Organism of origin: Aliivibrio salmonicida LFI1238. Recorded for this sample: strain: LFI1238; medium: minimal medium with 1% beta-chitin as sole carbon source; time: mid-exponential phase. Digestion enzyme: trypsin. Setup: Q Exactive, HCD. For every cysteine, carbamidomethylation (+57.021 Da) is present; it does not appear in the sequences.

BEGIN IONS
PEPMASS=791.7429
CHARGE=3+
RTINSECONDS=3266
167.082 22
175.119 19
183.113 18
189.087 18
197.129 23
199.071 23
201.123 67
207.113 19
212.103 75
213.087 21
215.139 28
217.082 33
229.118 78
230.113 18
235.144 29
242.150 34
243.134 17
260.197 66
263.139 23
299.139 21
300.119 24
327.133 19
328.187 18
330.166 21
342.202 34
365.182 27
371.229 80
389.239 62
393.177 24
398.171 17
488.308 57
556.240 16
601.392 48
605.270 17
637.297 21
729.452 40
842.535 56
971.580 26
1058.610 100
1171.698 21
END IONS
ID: GTAYYVETSETLSELQLVELK
ID confidence: near certain, 99%
Mods: none
Theoretical neutral mass: 2372.1999 Da
Error: +2.9 ppm
Explained intensity: 90%
Bond coverage: 12 of 20
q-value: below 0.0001
Source protein: Phosphoribosylformylglycinamidine synthase (purL, B6EH08)
Observed mass: 2372.207 Da
Order taken from the database: G1-A3, V6-T11, L20-K21
Annotated peaks:
183.113	int LS-H2O
189.087	int TS
197.129	int TL-H2O
199.071	int SE-H2O
201.123	int LS
212.103	b3-H2O
215.139	int TL
217.082	int SE
229.118	int VE
230.113	b3
235.144	int YV-CO
242.150	int LQ
243.134	int EL
260.197	y2
263.139	int YV
299.139	int YY-CO
327.133	int YY
330.166	int VET
342.202	int LVE
365.182	a4
371.229	y3-H2O
389.239	y3
393.177	b4
398.171	int AYY
488.308	y4
556.240	b5
601.392	y5
637.297	b6-H2O
729.452	y6
842.535	y7
971.580	y8
1058.610	y9
1171.698	y10